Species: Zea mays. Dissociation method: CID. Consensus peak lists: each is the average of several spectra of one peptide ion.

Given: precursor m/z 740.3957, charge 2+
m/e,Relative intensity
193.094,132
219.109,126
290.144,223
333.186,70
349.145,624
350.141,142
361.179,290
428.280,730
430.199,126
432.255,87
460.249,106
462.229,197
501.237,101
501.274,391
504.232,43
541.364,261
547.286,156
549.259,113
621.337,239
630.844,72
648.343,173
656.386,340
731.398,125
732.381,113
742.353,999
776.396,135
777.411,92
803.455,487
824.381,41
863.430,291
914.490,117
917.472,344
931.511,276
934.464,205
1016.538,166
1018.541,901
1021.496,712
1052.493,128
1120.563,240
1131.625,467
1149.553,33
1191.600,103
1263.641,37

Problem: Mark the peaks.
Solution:
| m/z | ion |
|---|---|
| 428.280 | y4 |
| 541.364 | y5 +I |
| 656.386 | y6 +D |
| 803.455 | y7 +F |
| 931.511 | y8 +Q |
| 1018.541 | y9 +S |
| 1131.625 | y10 +I |
| 349.145 | b3 +GYQ |
| 462.229 | b4 +I |
| 549.259 | b5 +S |
| 824.381 | b7 +QF |
| 1052.493 | b9 +DI |
| 914.490 | y8-NH3 |
| 621.337 | y11-H2O²⁺ |
| 193.094 | a2 |
| 504.232 | internal QFDI |

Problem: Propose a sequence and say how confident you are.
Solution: GYQISQFDIPIAK (confidence 99%)

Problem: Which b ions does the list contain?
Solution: b3, b4, b5, b7 and b9.

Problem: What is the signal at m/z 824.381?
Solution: What appears at m/z 824.381 is b7, namely the first 7 residues (GYQISQF), charge 1+.

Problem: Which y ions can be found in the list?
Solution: y4, y5, y6, y7, y8, y9 and y10.